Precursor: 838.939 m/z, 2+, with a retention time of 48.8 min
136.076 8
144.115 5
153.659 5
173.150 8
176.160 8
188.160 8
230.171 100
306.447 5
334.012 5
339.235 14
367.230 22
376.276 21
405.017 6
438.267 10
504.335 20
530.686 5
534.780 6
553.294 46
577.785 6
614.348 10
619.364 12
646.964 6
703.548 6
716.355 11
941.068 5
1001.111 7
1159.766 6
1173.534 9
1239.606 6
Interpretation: (+229.16)-HADYLNDDQK(+229.16) (99%)
Formula: C67[13C]8H115N17[15N]2O24
Calculated monoisotopic mass: 1675.8571 Da
Intensity explained: 72%
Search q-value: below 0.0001
Fragment matches:
136.076 8 imm(Y)
144.115 5 ?
153.659 5 ?
173.150 8 ?
176.160 8 ?
188.160 8 ?
230.171 100 intact tag
306.447 5 ?
334.012 5 ?
339.235 14 a1
367.230 22 b1
376.276 21 y1
405.017 6 ?
438.267 10 b2
504.335 20 y2
530.686 5 ?
534.780 6 ?
553.294 46 b3
577.785 6 ?
614.348 10 ?
619.364 12 y3
646.964 6 ?
703.548 6 ?
716.355 11 b4
941.068 5 ?
1001.111 7 ?
1159.766 6 ?
1173.534 9 b8
1239.606 6 y8

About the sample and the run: The sample was prepared from Mus musculus. The proteins underwent trypsin digestion. These spectra were measured on Orbitrap Fusion Lumos.